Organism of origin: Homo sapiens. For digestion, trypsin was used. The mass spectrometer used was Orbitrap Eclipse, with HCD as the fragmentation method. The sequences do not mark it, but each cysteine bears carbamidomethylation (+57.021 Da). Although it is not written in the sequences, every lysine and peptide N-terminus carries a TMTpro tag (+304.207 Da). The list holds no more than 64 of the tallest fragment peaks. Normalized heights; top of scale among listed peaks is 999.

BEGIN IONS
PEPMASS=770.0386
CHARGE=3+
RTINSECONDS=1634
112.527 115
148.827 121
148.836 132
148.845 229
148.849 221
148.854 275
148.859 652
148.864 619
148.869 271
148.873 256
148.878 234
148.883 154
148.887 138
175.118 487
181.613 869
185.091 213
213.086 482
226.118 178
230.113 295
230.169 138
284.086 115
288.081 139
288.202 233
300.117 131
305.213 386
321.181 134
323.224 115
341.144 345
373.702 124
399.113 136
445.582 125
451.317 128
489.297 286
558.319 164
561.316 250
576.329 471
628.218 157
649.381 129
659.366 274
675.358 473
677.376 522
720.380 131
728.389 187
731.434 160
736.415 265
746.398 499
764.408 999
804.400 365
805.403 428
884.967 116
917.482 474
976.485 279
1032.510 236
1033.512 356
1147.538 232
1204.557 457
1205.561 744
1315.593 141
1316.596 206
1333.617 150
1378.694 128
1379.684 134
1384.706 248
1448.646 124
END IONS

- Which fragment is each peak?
  764.408 → b5
677.376 → b4
746.398 → b5-H2O
175.118 → y1
917.482 → y7
675.358 → y5
576.329 → b3
1204.557 → y10
305.213 → cleaved tag
804.400 → y6
341.144 → int. PDQ
489.297 → b2
976.485 → b7
659.366 → b4-H2O
736.415 → a5
561.316 → y4
1032.510 → y8
288.202 → y2
1147.538 → y9
1316.596 → y11-NH3 13C
558.319 → b3-H2O
628.218 → int. PDQGDD
1315.593 → y11-NH3
288.081 → int. GDD
300.117 → int. SPD
649.381 → a4

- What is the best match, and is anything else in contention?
  PSSTSPDQGDDLENCILR - 99%

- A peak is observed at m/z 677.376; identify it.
  The ion at m/z 677.376 is b4, corresponding to the first 4 residues (PSST), charge 1+.

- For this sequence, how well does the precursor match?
  Taking 770.0397 as the calculated m/z, the error equals -1.5 ppm.